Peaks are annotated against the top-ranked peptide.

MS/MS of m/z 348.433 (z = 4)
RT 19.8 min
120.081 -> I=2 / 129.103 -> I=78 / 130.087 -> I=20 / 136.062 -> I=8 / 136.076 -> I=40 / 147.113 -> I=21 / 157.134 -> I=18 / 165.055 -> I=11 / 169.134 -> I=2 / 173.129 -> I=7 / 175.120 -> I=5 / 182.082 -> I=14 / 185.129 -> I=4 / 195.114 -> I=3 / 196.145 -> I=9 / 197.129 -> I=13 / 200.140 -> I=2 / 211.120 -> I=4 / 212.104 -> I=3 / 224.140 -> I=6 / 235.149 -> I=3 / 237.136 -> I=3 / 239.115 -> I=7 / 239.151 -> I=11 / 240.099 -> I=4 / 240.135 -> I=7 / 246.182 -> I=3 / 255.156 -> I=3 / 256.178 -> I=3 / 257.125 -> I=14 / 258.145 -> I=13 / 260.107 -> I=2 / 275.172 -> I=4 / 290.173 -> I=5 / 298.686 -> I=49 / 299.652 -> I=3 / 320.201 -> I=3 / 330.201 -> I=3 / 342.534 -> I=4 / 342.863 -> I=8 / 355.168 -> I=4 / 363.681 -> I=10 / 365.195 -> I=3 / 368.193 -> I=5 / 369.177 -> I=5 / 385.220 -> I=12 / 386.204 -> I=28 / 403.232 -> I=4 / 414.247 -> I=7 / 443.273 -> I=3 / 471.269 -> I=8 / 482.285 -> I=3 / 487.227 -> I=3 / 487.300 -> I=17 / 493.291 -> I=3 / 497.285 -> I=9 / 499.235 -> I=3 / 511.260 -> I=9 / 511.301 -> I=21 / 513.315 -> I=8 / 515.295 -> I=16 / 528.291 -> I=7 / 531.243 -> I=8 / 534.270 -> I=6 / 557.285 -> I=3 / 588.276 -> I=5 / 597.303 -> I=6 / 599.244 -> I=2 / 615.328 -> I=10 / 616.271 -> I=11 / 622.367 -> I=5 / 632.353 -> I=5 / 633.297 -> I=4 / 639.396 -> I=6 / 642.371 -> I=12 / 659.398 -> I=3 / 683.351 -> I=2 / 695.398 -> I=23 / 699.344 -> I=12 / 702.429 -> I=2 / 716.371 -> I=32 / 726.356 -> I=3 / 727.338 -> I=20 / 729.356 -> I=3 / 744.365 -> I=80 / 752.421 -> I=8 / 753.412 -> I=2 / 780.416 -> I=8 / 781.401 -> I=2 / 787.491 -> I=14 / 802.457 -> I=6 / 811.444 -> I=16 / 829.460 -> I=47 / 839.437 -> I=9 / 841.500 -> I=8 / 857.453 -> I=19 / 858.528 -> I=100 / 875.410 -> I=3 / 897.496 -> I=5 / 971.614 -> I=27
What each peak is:
147.113: y(1) +K
275.172: y(2) +Q
403.232: y(3) +Q
534.270: y(4) +M
528.291: b(4)
615.328: b(5) +S
744.365: b(6) +E
857.453: b(7) +I
129.103: y(1)-H2O
130.087: y(1)-NH3
258.145: y(2)-NH3
385.220: y(3)-H2O
386.204: y(3)-NH3
239.151: b(2)-H2O
240.135: b(2)-NH3
511.260: b(4)-NH3
299.652: b(5)-NH3++
726.356: b(6)-H2O
727.338: b(6)-NH3
363.681: b(6)-H2O++
839.437: b(7)-H2O
716.371: a(6)
829.460: a(7)
487.227: int QRDS
Sequence: KQRDSEIMQQK, high, 99%
Mods: none; Molecular formula: C56H99N19O20S; Calculated mass: 1389.7034 Da; Bonds covered: 7 of 10; Protein: Small EDRK-rich factor 2 (SERF2, P84101); Position in protein: 37-47; Taxon: Homo sapiens; Observed mass: 1389.703 Da

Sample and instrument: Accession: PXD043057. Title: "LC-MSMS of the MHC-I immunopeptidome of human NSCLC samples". Source organism: Homo sapiens. Sample conditions: material: lung tumor tissue; clinical group: non-small cell lung carcinoma; extract: MHC class I immunoprecipitation (W6/32), eluted peptides. A protease was not used on the sample before the peptides were measured. The peptides were measured on orbitrap.